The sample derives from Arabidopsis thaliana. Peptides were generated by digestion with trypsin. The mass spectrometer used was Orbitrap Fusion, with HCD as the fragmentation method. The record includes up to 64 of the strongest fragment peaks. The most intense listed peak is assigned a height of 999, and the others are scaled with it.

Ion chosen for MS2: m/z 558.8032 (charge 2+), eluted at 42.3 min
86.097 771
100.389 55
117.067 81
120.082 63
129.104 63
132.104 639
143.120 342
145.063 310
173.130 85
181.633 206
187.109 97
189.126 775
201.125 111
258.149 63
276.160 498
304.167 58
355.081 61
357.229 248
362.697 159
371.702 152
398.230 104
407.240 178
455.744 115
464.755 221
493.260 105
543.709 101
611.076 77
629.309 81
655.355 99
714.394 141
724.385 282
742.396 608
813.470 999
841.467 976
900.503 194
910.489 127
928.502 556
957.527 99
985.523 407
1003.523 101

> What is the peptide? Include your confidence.
1. LSRPGSGSVSGL [0.99]

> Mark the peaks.
813.470 = a9, 841.467 = b9, 189.126 = y2, 86.097 = L/I immonium, 132.104 = y1, 742.396 = b8, 928.502 = b10, 276.160 = y3, 985.523 = b11, 145.063 = int GS, 724.385 = b8-H2O, 357.229 = b3, 464.755 = b10(2+), 900.503 = a10, 362.697 = b8-H2O(2+), 371.702 = b8(2+), 910.489 = b10-H2O, 455.744 = b10-H2O(2+), 201.125 = b2, 493.260 = b11(2+), 1003.523 = y11, 957.527 = a11, 655.355 = b7, 187.109 = int SV, 173.130 = a2, 117.067 = int GS-CO, 258.149 = y3-H2O

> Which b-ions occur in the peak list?
b2, b3, b7, b8, b9, b10 and b11.